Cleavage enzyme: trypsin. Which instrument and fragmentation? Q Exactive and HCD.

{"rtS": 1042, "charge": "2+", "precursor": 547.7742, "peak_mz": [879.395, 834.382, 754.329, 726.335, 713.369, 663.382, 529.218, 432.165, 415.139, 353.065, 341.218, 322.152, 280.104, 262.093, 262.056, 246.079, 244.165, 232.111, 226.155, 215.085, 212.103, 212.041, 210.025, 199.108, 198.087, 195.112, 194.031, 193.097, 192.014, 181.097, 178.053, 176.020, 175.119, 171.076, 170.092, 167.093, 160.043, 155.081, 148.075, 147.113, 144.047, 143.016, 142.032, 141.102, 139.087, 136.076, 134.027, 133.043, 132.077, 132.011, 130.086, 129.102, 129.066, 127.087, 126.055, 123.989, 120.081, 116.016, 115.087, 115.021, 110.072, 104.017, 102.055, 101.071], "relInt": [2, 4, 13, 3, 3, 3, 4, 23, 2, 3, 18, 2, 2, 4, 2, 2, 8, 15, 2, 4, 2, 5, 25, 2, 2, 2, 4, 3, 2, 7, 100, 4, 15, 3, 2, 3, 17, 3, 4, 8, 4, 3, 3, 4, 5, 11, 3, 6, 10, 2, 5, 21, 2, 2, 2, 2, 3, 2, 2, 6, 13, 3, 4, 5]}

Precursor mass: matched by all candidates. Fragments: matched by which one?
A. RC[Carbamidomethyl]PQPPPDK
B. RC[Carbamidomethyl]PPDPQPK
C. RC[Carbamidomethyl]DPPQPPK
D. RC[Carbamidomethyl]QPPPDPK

Answer C: RC[Carbamidomethyl]DPPQPPK. b and y ions matched: 1 for A, 2 for B, 7 for C and 2 for D.

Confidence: 99%
Ion assignments: 101.071 imm. Q, 129.102 y(1)-18, 130.086 y(1)-17, 133.043 imm. C(cam), 147.113 y(1), 226.155 y(2)-18, 244.165 y(2), 341.218 y(3), 415.139 b(3)-17, 432.165 b(3), 529.218 b(4), 663.382 y(6), 726.335 a(6), 754.329 b(6)